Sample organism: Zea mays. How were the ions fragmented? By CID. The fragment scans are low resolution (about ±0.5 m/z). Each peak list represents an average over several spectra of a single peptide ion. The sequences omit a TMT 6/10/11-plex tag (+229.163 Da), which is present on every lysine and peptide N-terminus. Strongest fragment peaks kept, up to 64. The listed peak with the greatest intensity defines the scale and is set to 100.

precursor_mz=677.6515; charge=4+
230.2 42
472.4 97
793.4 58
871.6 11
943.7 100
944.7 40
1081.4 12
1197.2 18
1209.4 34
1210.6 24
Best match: DDADFTWEVVKPLKK
Certainty: 60%
Fragment annotation: [(943.7, "y4"), (472.4, "y4++"), (793.4, "b5"), (1209.4, "b8"), (944.7, "y4 isotope"), (1210.6, "b8 isotope")]